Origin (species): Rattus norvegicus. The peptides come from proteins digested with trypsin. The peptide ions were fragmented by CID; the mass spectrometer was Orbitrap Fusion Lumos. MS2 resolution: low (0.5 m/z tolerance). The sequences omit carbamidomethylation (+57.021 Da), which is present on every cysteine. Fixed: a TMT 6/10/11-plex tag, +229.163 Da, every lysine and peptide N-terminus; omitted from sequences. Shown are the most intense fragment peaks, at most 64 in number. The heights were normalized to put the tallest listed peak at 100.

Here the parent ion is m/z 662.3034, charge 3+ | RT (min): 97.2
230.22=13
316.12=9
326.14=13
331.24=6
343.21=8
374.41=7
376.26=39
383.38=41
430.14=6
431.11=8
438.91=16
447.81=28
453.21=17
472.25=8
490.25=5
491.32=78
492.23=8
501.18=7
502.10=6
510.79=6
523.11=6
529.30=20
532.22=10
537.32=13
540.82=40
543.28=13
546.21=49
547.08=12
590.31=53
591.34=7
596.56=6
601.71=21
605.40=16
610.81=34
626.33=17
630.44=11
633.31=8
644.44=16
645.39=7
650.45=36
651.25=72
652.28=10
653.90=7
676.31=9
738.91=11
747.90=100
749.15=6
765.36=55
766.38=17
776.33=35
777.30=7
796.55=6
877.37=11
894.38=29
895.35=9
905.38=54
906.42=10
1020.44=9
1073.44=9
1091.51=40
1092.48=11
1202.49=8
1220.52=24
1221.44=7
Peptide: TCVADEN(+0.98)AENCDK
Confidence: firm, 98%
Modified residues: deamidation on N7; Theoretical neutral mass: 1983.8920 Da; Mass error: -1.8 ppm; Bond coverage: 10 of 12; Protein's organism: Rattus norvegicus; Order not fixed by the main ion series: C2-V3, A4-D5
Explained peaks: 747.90 b11²⁺ or y11²⁺; 491.32 y2; 651.25 y3; 765.36 y4; 905.38 b6; 590.31 b3; 546.21 b8²⁺; 383.38 y4²⁺; 540.82 y7²⁺; 1091.51 b8; 376.26 y1; 776.33 b5; 610.81 b9²⁺; 894.38 y5; 447.81 y5²⁺; 1220.52 b9; 601.71 b9-H2O²⁺; 766.38 y4 isotope; 453.21 b6²⁺; 605.40 y8²⁺; 326.14 y3²⁺; 537.32 b8-H2O²⁺; 1092.48 b8 isotope; 877.37 y5-NH3; 738.91 b11-H2O²⁺ or y11-H2O²⁺; 652.28 y3 isotope; 906.42 b6 isotope; 532.22 y7-NH3²⁺ or y7-H2O²⁺; 1020.44 b7; 895.35 y5 isotope; 1073.44 b8-H2O; 492.23 y2 isotope; 1202.49 b9-H2O; 653.90 y9-H2O²⁺; 777.30 b5 isotope; 591.34 b3 isotope; 1221.44 b9 isotope; 331.24 b1; 510.79 b7²⁺